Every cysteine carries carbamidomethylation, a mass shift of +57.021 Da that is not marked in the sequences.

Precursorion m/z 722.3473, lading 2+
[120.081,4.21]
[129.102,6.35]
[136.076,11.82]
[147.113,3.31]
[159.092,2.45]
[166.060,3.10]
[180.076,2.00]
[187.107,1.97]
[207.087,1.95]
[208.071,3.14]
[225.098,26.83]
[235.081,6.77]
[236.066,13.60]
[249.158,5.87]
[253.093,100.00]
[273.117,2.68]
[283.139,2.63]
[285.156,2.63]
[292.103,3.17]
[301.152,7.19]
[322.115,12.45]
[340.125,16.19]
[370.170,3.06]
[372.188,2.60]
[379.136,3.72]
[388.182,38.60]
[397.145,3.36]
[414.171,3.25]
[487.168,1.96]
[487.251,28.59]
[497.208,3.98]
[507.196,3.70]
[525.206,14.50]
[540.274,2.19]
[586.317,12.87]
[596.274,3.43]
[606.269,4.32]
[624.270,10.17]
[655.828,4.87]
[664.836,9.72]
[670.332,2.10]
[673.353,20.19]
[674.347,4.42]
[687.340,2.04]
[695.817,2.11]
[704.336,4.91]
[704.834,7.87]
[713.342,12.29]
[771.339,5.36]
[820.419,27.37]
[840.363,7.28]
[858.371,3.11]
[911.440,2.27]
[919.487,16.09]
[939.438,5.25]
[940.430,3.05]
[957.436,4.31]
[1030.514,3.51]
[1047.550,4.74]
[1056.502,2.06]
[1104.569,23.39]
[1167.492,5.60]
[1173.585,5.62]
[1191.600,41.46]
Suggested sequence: DHSGQVFSVVSN(-nh3)GK (fair, 65%)
Measured neutral mass: 1442.680 Da
Explained peaks: 120.081 is immonium F, 129.102 is y1-H2O, 147.113 is y1, 187.107 is y2-NH3, 225.098 is a2, 235.081 is b2-H2O, 253.093 is b2, 273.117 is int SGQ, 283.139 is y3-H2O, 285.156 is int GQV, 301.152 is y3, 322.115 is b3-H2O, 340.125 is b3, 370.170 is y4-H2O, 372.188 is int SGQV, 379.136 is b4-H2O, 388.182 is y4, 397.145 is b4, 487.251 is y5, 497.208 is a5, 507.196 is b5-H2O, 525.206 is b5, 586.317 is y6, 606.269 is b6-H2O, 624.270 is b6, 655.828 is y13-H2O^2+, 664.836 is y13^2+, 673.353 is y7, 713.342 is p-H2O^2+, 771.339 is b7, 820.419 is y8, 840.363 is b8-H2O, 858.371 is b8, 919.487 is y9, 939.438 is b9-H2O, 940.430 is b9-NH3, 957.436 is b9, 1030.514 is y10-NH3, 1047.550 is y10, 1056.502 is b10, 1104.569 is y11, 1173.585 is y12-H2O, 1191.600 is y12

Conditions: Source organism: Homo sapiens. Conditions of this sample: material: L-PRF conditioned medium; extract: conditioned medium, 3 kDa ultrafiltration. Proteins were subjected to digestion with trypsin. Peptides were fragmented with HCD and the spectra were recorded on LTQ Orbitrap Elite.